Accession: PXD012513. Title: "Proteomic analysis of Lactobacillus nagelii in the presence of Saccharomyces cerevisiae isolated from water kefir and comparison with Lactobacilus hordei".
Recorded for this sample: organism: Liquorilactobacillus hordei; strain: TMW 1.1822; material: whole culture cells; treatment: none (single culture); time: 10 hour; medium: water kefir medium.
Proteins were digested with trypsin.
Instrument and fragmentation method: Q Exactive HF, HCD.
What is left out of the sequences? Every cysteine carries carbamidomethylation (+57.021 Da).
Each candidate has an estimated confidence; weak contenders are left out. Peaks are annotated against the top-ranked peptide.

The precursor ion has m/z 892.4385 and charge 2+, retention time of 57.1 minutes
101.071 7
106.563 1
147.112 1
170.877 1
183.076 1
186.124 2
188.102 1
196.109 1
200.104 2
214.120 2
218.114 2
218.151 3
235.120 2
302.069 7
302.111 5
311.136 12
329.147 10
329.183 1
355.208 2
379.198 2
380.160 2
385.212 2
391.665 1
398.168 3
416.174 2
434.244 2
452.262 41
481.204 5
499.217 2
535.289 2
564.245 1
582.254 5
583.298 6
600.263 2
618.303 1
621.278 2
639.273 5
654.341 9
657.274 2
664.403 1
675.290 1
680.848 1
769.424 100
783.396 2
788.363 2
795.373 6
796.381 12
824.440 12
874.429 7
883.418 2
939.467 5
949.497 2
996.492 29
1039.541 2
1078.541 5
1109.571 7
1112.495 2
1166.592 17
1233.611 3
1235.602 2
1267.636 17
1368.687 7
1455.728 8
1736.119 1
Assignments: {"452.262": "y4", "996.492": "y10", "1166.592": "y12", "1267.636": "y13", "311.136": "b3-H2O", "824.440": "y8", "329.147": "b3", "654.341": "y6", "1455.728": "y15", "101.071": "immonium Q", "1109.571": "y11", "1368.687": "y14", "583.298": "y5", "939.467": "y9", "398.168": "b4-H2O", "218.151": "y2", "355.208": "y3", "883.418": "p-H2O 2+", "416.174": "b4", "788.363": "b8", "657.274": "b7-H2O", "235.120": "internal PH", "783.396": "y16-H2O 2+", "600.263": "b6-H2O", "200.104": "internal AQ", "499.217": "b5-H2O", "675.290": "b7", "183.076": "b2-H2O", "329.183": "internal TGIG", "147.112": "y1"}
Putative peptide: EAQSTTGIGDGIAMPHAK 0.99
Modifications: none
Formula: C74H122N22O27S
Theoretical neutral mass: 1782.8570 Da
Mass error: +3.0 ppm
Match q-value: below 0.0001
Neutral mass: 1782.862 Da